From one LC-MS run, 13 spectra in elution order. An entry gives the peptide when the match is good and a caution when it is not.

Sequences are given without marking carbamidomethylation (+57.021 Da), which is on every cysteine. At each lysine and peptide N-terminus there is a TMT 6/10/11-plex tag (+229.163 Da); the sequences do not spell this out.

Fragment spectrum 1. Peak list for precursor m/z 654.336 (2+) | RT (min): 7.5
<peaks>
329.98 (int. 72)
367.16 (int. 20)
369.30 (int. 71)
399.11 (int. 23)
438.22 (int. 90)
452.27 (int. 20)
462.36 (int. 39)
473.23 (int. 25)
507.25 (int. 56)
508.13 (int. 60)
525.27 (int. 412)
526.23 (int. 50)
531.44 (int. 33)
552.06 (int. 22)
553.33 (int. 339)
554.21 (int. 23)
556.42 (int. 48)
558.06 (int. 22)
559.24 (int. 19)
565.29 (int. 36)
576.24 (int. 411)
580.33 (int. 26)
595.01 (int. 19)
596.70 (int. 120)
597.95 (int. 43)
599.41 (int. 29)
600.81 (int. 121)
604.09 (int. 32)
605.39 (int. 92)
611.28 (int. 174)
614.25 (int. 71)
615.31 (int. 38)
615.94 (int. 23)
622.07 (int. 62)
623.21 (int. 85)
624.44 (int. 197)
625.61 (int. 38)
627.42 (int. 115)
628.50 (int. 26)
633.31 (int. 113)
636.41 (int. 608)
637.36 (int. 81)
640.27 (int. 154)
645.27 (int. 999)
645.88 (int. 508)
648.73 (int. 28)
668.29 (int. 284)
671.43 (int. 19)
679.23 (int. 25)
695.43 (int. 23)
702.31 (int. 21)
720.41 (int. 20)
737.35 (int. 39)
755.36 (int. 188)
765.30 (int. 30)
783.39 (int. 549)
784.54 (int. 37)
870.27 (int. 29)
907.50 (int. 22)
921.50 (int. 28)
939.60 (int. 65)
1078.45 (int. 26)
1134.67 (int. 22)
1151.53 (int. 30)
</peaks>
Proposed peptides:
1. HADDDRPPR (firm, 99%)
Modified residues: only the fixed ones
Calculated monoisotopic mass: 1306.6581 Da
Observed mass: 1306.657 Da
Annotated peaks:
367.16,b1
369.30,y3
438.22,b2
525.27,y4
526.23,y4 isotope
553.33,b3
554.21,b3 isotope
623.21,y5-NH3
640.27,y5
645.27,prec-H2O++
668.29,b4
737.35,y6-H2O
755.36,y6
765.30,b5-H2O
783.39,b5
784.54,b5 isotope
870.27,y7
921.50,b6-H2O
939.60,b6

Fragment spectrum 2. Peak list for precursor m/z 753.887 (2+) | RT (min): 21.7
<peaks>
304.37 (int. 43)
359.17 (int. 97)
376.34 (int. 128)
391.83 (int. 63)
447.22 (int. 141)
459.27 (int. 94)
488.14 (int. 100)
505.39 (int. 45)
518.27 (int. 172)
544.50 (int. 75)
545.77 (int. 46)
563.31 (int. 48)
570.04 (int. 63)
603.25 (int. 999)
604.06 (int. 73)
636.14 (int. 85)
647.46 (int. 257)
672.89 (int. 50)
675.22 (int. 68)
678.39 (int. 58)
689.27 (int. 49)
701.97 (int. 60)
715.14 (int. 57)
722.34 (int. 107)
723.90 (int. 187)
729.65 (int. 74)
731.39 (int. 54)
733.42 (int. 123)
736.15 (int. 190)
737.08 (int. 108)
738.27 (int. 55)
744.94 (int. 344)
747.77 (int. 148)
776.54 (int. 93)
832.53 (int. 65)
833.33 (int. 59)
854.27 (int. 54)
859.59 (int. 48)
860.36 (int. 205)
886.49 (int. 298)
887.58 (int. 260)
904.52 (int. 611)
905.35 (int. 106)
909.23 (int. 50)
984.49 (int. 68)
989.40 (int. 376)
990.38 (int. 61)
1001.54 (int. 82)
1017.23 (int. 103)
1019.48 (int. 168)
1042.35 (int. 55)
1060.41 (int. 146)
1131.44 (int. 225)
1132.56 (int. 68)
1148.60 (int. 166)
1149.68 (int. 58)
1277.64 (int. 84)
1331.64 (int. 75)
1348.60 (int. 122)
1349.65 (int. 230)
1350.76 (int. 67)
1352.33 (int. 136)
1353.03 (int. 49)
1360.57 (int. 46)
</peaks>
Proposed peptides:
1. EEDQEEAAK (firm, 99%)
Modified residues: only the fixed ones
Calculated monoisotopic mass: 1505.7615 Da
Observed mass: 1505.759 Da
Annotated peaks:
359.17,b1
376.34,y1
447.22,y2
488.14,b2
518.27,y3
603.25,b3
604.06,b3 isotope
647.46,y4
731.39,b4
744.94,prec-H2O++
776.54,y5
860.36,b5
886.49,y6-H2O
904.52,y6
905.35,y6 isotope
989.40,b6
990.38,b6 isotope
1001.54,y7-H2O
1019.48,y7
1042.35,b7-H2O
1060.41,b7
1131.44,b8
1132.56,b8 isotope
1148.60,y8
1149.68,y8 isotope

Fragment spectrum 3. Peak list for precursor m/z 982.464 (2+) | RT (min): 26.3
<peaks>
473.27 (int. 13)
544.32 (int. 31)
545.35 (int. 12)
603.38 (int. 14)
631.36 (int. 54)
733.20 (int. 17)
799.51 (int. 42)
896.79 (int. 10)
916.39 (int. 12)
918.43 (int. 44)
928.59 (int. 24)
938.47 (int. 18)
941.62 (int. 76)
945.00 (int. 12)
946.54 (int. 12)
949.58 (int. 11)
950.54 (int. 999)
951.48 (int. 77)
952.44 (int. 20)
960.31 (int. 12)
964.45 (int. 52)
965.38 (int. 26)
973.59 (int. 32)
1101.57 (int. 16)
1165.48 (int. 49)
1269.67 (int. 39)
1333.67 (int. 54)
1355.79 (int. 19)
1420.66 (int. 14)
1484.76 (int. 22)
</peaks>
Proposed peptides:
1. ENASPAPGTTAEEAM(ox)SR (good, 90%)
Modified residues: oxidation on M15
Calculated monoisotopic mass: 1962.9156 Da
Observed mass: 1962.913 Da
Annotated peaks:
473.27,b2
544.32,b3
545.35,b3 isotope
631.36,b4
799.51,b6
973.59,prec-H2O++
1165.48,y11
1333.67,y13
1355.79,b12
1484.76,b13

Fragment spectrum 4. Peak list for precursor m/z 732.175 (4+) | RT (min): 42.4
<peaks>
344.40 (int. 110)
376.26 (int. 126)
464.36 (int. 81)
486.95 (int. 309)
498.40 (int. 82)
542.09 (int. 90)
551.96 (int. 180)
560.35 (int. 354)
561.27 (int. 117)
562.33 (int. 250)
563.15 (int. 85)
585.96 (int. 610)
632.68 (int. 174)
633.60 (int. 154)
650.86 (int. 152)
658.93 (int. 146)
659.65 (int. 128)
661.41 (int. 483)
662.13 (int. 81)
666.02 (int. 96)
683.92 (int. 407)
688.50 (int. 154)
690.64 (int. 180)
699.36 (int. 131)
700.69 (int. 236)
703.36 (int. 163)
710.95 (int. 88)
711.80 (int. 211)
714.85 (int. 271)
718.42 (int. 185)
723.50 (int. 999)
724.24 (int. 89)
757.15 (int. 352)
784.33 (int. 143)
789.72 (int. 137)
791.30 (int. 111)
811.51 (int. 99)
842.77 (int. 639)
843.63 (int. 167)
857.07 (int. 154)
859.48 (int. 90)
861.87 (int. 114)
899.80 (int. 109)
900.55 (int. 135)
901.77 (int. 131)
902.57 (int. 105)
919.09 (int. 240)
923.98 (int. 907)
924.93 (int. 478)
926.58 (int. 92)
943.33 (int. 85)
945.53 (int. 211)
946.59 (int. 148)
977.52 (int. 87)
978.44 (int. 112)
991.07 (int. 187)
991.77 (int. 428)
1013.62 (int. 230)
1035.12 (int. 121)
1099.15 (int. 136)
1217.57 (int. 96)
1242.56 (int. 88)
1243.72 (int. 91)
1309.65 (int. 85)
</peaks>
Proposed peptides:
1. NTDVAQSPEAPKQEAPAKK (firm, 99%)
Modified residues: only the fixed ones
Calculated monoisotopic mass: 2924.6743 Da
Observed mass: 2924.671 Da
Annotated peaks:
344.40,b1
376.26,y1
486.95,y5++
560.35,b3
561.27,b3 isotope
562.33,y9+++
585.96,y10+++
661.41,y12+++ or b11-H2O++
789.72,y16+++
842.77,y9++
945.53,b7
946.59,b7 isotope
977.52,b14++
991.07,y12++
1035.12,y13++
1099.15,y14++
1242.56,b10

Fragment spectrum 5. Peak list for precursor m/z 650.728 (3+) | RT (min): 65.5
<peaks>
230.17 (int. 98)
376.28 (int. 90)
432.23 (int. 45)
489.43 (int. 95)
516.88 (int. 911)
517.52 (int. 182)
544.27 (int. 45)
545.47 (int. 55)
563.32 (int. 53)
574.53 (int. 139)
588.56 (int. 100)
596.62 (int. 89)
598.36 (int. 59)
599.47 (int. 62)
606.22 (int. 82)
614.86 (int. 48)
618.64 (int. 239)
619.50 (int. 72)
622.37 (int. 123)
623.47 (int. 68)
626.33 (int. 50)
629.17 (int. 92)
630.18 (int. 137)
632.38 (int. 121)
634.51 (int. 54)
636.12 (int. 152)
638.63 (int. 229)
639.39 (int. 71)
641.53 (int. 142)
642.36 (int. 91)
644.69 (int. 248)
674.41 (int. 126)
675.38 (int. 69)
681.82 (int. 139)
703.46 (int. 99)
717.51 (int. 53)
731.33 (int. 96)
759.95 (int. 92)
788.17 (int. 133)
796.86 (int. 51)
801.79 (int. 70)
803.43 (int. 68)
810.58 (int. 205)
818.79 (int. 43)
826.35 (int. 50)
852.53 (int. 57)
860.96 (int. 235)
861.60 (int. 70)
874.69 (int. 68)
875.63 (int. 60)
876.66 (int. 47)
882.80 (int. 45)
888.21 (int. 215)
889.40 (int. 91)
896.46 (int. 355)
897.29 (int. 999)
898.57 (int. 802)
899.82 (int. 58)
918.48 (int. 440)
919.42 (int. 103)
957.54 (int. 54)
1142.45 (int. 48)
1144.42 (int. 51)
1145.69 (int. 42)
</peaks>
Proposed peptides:
1. TTIEEDKSVLK (firm, 99%)
Modified residues: only the fixed ones
Calculated monoisotopic mass: 1949.1653 Da
Observed mass: 1949.162 Da
Annotated peaks:
376.28,y1
432.23,b2
489.43,y2
516.88,y5++
545.47,b3
574.53,y6++
588.56,y3
638.63,b7++
674.41,b4
681.82,b8++
703.46,y8++
731.33,b9++
759.95,y9++
788.17,b10++
803.43,b5
810.58,y10++
918.48,b6
919.42,b6 isotope

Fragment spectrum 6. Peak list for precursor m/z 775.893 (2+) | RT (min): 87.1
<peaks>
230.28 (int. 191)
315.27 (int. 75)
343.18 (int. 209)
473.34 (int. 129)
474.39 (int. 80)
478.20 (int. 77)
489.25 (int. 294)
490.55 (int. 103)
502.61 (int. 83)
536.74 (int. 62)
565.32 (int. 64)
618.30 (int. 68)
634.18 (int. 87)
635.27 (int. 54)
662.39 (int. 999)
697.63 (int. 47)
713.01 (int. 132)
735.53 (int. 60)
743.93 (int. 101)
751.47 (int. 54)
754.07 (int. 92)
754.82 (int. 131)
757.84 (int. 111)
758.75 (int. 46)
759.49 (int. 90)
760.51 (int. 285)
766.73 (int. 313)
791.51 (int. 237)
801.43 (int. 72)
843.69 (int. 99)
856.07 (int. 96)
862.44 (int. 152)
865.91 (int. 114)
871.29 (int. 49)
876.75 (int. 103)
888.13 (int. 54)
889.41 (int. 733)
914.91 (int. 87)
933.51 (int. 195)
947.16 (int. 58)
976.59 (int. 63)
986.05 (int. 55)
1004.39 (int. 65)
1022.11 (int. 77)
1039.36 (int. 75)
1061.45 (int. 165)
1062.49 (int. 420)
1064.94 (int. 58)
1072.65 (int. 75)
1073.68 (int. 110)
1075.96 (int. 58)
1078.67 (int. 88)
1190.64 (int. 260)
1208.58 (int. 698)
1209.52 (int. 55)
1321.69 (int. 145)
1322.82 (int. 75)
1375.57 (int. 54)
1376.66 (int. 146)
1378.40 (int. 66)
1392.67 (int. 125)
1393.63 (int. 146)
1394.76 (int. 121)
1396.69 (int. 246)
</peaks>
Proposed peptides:
1. LFGDEAAEQWR (firm, 99%)
Modified residues: only the fixed ones
Calculated monoisotopic mass: 1549.7728 Da
Observed mass: 1549.771 Da
Annotated peaks:
315.27,a1
343.18,b1 or y2-H2O
473.34,b2-NH3
489.25,y3
618.30,y4
662.39,b4
760.51,y6
766.73,prec-H2O++
791.51,b5
862.44,b6
889.41,y7
933.51,b7
1004.39,y8
1061.45,y9
1062.49,b8
1190.64,b9
1208.58,y10
1209.52,y10 isotope
1376.66,b10

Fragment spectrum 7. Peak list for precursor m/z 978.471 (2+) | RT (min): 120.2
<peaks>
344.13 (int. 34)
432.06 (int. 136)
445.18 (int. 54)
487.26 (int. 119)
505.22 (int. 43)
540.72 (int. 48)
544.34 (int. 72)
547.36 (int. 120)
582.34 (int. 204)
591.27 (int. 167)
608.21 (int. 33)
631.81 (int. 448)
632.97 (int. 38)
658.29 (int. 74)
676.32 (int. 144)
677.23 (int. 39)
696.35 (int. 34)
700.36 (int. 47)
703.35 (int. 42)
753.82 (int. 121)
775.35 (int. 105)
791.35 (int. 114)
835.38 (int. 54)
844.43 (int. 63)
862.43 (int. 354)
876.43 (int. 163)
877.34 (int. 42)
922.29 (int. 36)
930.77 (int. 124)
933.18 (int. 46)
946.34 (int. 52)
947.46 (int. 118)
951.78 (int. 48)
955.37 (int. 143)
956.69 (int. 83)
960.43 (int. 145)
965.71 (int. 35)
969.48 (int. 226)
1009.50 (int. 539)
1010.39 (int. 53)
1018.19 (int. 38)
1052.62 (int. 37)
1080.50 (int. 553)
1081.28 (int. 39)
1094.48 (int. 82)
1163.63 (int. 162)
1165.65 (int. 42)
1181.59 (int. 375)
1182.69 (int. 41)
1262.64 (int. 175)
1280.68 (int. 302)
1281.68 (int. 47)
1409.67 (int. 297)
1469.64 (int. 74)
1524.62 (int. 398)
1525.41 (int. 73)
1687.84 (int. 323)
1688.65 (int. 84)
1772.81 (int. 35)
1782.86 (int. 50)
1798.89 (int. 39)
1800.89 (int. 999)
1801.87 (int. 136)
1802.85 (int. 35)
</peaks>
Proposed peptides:
1. SGIGSCAFATVEDYLH (firm, 99%)
Modified residues: only the fixed ones
Calculated monoisotopic mass: 1954.9298 Da
Observed mass: 1954.927 Da
Annotated peaks:
432.06,y3
487.26,b3
544.34,b4
547.36,y4
658.29,y5-H2O
676.32,y5
677.23,y5 isotope
775.35,y6
791.35,b6
844.43,b7-H2O
862.43,b7
876.43,y7
877.34,y7 isotope
947.46,y8
969.48,prec-H2O++
1009.50,b8
1010.39,b8 isotope
1052.62,a9
1080.50,b9
1094.48,y9
1163.63,b10-H2O
1165.65,y10
1181.59,b10
1182.69,b10 isotope
1262.64,b11-H2O
1280.68,b11
1281.68,b11 isotope
1409.67,b12
1469.64,y13
1524.62,b13
1687.84,b14
1688.65,b14 isotope
1772.81,a15
1782.86,b15-H2O
1800.89,b15
1801.87,b15 isotope

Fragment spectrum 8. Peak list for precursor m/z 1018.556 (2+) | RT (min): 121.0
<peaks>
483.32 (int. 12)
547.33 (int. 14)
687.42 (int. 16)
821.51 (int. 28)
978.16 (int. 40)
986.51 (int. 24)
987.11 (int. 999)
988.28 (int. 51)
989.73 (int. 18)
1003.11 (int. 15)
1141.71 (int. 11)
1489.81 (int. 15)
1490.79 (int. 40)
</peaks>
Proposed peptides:
1. LGM(ox)PQFLSTEAQSLLR (tentative, 60%)
Observed mass: 2035.097 Da
Annotated peaks:
547.33,b3
687.42,y6
986.51,y9-H2O
1489.81,y13

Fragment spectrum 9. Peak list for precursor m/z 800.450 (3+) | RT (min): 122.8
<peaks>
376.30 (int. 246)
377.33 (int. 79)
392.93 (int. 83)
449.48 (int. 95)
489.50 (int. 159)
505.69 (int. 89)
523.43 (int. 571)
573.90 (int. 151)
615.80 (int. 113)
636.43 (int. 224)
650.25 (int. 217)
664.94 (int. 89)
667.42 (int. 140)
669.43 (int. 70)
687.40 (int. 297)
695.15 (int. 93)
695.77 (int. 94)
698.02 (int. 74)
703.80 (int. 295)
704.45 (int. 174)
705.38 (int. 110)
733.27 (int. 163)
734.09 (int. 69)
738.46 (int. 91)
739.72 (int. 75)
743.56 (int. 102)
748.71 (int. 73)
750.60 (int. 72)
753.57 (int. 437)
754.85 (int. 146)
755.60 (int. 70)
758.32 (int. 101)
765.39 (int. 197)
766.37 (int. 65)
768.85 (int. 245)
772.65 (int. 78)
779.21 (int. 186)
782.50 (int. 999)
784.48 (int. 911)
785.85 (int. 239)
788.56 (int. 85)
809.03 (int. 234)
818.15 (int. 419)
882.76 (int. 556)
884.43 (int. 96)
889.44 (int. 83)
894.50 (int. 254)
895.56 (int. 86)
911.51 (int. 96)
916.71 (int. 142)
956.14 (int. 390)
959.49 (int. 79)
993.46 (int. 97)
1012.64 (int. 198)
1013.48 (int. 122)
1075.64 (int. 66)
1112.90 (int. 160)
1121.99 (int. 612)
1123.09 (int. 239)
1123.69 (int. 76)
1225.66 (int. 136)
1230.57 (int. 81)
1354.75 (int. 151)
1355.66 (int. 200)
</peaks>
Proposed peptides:
1. TLKEDTMEVEEFLK (firm, 99%)
Modified residues: only the fixed ones
Calculated monoisotopic mass: 2398.3274 Da
Observed mass: 2398.328 Da
Annotated peaks:
376.30,y1
377.33,y1 isotope
489.50,y2
523.43,b5++
573.90,b6++
636.43,y3
703.80,b8++
753.57,b9++
765.39,y4
766.37,y4 isotope
784.48,b3-NH3
809.03,b10-H2O++
818.15,b10++
882.76,b11++
894.50,y5
895.56,y5 isotope
956.14,b12++
993.46,y6
1012.64,b13++
1354.75,y9

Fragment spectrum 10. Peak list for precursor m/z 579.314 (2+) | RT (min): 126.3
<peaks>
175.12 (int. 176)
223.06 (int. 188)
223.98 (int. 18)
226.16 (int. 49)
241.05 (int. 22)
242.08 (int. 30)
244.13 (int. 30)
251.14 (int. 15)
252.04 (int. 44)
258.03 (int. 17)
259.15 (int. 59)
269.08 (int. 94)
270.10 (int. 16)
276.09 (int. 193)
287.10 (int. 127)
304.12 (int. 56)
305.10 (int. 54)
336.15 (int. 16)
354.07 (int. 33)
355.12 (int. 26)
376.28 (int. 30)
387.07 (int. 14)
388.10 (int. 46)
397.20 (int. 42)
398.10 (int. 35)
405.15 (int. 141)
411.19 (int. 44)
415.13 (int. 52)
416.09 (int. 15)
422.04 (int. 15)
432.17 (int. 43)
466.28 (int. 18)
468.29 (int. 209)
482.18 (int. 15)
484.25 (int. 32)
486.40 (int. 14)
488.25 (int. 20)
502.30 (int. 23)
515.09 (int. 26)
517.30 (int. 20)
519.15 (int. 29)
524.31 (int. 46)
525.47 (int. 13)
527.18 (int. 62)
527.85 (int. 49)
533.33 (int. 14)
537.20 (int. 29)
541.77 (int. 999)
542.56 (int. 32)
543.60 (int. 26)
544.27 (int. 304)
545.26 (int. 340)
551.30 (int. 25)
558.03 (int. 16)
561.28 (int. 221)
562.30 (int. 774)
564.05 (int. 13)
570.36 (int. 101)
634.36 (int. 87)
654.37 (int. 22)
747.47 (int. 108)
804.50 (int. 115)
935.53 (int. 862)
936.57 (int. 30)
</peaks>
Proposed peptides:
1. QLYLGMFG (good, 95%)
Modified residues: only the fixed ones
Calculated monoisotopic mass: 1156.6154 Da
Observed mass: 1156.613 Da
Annotated peaks:
223.06,y2
354.07,y3
411.19,y4
524.31,y5
525.47,y5 isotope
570.36,prec-H2O++
634.36,b3
747.47,b4
804.50,b5
935.53,b6
936.57,b6 isotope

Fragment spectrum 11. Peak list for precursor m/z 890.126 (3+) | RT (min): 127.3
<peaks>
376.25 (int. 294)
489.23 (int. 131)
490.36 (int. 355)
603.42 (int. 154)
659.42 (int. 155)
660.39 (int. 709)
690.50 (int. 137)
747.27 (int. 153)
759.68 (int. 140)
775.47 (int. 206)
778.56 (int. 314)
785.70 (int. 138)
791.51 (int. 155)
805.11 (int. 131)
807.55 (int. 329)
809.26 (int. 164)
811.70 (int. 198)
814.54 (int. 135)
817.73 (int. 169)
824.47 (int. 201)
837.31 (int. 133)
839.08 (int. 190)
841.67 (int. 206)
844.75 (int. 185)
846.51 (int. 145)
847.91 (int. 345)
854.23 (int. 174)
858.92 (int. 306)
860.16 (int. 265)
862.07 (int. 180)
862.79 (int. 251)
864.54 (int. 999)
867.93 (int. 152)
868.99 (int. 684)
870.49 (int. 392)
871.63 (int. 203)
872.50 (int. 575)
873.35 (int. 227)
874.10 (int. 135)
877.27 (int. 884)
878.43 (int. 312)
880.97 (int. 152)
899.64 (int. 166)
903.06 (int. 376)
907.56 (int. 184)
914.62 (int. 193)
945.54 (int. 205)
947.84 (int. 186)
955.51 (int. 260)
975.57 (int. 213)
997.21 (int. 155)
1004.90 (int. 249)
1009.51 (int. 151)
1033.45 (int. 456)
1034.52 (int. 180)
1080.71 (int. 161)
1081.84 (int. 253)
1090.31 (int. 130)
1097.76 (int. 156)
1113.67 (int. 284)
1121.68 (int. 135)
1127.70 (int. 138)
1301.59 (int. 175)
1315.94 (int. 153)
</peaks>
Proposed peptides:
1. GIGMGNIGPAGM(ox)GM(ox)EGIGFGINK (good, 90%)
2. GIGM(ox)GNIGPAGM(ox)GMEGIGFGINK (speculative, 5%)
Modified residues: oxidation on M12 and oxidation on M14
Calculated monoisotopic mass: 2667.3588 Da
Observed mass: 2667.356 Da
Annotated peaks for the leading candidate:
376.25,y1
490.36,y2
603.42,y3
660.39,y4
807.55,y5
846.51,b16++ or y6-H2O
864.54,y6
870.49,y15++
872.50,b7
873.35,b7 isotope
903.06,b17++
955.51,y17++
1004.90,b19++
1009.51,b9-NH3
1033.45,b20++
1090.31,b21++
1097.76,b10 or y20-H2O++
1301.59,b12

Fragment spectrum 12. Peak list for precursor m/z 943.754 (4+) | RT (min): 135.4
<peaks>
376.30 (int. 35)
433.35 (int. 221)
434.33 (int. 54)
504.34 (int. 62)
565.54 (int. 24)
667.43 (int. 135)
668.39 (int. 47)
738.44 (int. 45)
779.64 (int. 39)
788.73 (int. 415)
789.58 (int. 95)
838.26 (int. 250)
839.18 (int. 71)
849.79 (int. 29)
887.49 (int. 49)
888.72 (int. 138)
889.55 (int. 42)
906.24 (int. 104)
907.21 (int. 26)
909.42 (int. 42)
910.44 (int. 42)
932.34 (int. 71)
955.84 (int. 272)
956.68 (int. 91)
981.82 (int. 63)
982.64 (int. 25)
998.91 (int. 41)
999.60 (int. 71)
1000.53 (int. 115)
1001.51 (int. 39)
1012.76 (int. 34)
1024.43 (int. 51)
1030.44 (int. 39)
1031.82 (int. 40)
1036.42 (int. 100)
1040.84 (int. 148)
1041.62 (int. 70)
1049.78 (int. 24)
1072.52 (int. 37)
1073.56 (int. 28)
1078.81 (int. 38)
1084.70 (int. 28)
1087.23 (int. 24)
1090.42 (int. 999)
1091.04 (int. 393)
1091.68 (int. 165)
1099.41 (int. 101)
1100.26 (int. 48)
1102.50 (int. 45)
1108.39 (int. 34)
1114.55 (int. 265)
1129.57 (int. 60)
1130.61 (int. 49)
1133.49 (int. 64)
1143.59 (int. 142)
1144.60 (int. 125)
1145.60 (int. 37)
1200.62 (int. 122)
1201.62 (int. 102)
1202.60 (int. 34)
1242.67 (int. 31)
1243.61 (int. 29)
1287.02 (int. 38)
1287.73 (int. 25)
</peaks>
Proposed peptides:
1. CGQQLAIEAPVDADLVSTVPESATPAALAYAGK (good, 90%)
Modified residues: only the fixed ones
Calculated monoisotopic mass: 3770.9806 Da
Observed mass: 3770.987 Da
Annotated peaks:
376.30,y1
433.35,y2
434.33,y2 isotope
504.34,y3
667.43,y4
668.39,y4 isotope
738.44,y5
788.73,y14++
838.26,y15++
887.49,b6
888.72,y16++
906.24,b15++
955.84,b16++
1000.53,b7
1001.51,b7 isotope
1040.84,b18-H2O++
1099.41,b19++
1129.57,b8
1130.61,b8 isotope
1200.62,b9
1201.62,b9 isotope

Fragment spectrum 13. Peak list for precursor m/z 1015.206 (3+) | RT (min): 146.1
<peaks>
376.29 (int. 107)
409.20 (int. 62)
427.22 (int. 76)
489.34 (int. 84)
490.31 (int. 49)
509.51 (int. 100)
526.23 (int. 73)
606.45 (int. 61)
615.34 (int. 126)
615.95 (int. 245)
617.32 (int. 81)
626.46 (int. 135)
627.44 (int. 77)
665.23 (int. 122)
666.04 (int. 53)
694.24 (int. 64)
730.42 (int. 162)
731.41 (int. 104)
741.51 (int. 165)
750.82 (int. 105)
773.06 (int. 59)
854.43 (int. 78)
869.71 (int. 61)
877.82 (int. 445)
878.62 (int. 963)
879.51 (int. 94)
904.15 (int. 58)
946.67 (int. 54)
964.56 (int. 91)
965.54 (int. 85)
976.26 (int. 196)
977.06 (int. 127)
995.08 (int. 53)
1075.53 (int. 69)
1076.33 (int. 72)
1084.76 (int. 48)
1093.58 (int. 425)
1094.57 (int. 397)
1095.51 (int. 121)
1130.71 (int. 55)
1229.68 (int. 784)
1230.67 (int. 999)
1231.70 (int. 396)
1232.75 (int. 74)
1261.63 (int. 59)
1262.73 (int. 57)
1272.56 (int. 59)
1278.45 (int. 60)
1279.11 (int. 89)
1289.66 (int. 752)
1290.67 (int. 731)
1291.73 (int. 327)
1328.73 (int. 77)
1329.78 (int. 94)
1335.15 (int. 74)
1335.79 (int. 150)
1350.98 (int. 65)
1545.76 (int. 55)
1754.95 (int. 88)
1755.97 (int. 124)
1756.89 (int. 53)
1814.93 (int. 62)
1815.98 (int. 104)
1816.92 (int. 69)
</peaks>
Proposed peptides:
1. DTGNIFSEPVPLSEVPDYLDHIK (firm, 99%)
Modified residues: only the fixed ones
Calculated monoisotopic mass: 3042.5956 Da
Observed mass: 3042.596 Da
Annotated peaks:
376.29,y1
489.34,y2
509.51,y6++
615.34,y8++
617.32,b4
626.46,y3
665.23,y9++
730.42,b5
741.51,y4
750.82,b12++
773.06,y11++
854.43,y5
877.82,y13++
964.56,b7
976.26,y15++
1093.58,b8
1229.68,y8
1272.56,b10-NH3
1278.45,b21++
1289.66,b10
1290.67,b10 isotope
1328.73,y9
1335.15,b22++
1754.95,y13
1814.93,b15

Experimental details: Biological source: Homo sapiens. Recorded for this sample: fraction: 2. Digestion was done with trypsin. Fragmentation: CID; instrument: Orbitrap Fusion Lumos. The fragment scans are low resolution (about ±0.5 m/z).